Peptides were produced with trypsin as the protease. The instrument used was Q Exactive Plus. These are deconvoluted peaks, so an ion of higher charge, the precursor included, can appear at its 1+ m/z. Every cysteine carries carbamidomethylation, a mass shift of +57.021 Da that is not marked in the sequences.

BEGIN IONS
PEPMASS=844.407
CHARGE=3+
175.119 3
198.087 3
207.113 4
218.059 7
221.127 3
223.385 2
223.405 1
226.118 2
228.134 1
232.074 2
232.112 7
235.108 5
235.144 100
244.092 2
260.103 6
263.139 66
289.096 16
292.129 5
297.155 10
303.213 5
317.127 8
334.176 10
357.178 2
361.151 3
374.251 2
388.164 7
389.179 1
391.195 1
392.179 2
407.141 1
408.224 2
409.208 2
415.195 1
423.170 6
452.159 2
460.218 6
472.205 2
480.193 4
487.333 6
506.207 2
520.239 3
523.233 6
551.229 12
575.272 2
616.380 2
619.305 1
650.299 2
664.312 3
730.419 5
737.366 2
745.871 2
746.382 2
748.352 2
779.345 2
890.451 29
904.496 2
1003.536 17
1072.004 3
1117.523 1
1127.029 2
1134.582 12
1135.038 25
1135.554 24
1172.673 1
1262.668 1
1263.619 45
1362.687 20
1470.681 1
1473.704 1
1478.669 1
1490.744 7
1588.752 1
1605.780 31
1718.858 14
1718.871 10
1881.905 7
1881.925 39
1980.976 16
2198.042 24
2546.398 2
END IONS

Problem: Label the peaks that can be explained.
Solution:
m/z 303.213: y2 +RK
m/z 374.251: y3 +A
m/z 487.333: y4 +L
m/z 616.380: y5 +E
m/z 730.419: y6 +N
m/z 890.451: y7 +C
m/z 1003.536: y8 +I
m/z 1134.582: y9 +M
m/z 1263.619: y10 +E
m/z 1362.687: y11 +V
m/z 1490.744: y12 +Q
m/z 745.871: y12^2
m/z 1605.780: y13 +D
m/z 1718.858: y14 +I
m/z 1881.925: y15 +Y
m/z 1980.976: y16 +V
m/z 2198.042: y18 +GC
m/z 1135.038: y19^2 +A
m/z 263.139: b2 +VY
m/z 334.176: b3 +A
m/z 391.195: b4 +G
m/z 551.229: b5 +C
m/z 650.299: b6 +V
m/z 1473.704: y12-17
m/z 737.366: y12-17^2
m/z 1588.752: y13-17
m/z 235.144: a2
m/z 523.233: a5
m/z 207.113: internal-YA-28
m/z 218.059: internal-GC
m/z 228.134: internal-QV
m/z 235.108: internal-YA
m/z 244.092: internal-DQ
m/z 289.096: internal-AGC
m/z 292.129: internal-YAG
m/z 317.127: internal-GCV
m/z 357.178: internal-IDQ
m/z 388.164: internal-ICN
m/z 392.179: internal-YID
m/z 423.170: internal-CVY
m/z 452.159: internal-YAGC
m/z 472.205: internal-DQVE
m/z 480.193: internal-GCVY
m/z 520.239: internal-YIDQ

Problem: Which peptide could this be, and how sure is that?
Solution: {"VYAGCVYIDQVEMICNELARK": 0.99}

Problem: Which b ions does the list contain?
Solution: b2, b3, b4, b5 and b6.